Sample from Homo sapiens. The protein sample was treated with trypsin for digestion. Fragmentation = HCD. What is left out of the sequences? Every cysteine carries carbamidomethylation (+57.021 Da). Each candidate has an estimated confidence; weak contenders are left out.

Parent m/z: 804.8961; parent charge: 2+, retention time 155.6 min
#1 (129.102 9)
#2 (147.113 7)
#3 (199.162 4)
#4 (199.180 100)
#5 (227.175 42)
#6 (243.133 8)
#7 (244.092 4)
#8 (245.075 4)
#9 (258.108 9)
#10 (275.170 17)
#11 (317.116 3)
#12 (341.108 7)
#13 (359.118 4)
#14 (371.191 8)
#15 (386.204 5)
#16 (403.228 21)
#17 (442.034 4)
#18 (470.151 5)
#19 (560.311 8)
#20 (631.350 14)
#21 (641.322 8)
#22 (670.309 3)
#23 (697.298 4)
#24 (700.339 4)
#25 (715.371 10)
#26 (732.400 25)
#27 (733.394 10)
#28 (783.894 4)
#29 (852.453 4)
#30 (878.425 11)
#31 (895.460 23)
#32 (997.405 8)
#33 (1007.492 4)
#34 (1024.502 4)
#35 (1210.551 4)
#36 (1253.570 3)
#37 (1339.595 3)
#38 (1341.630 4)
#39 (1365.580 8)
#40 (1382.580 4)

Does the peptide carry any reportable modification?
No, none to report.

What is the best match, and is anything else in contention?
LIEDNEYTAREGAK
Confidence in the match: 99%
Not ruled out: none close

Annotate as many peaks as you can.
129.102 → y1-18
147.113 → y1
199.180 → a2
227.175 → b2
243.133 → int(IE)
244.092 → int(NE)
245.075 → int(ED)
258.108 → int(EGA)
275.170 → y3
341.108 → int(EDN-18)
359.118 → int(EDN)
386.204 → y4-18
560.311 → y5
631.350 → y6
697.298 → b6-17
715.371 → y7-17
732.400 → y7
878.425 → y8-17
895.460 → y8
1024.502 → y9
1253.570 → y11
1365.580 → y12-17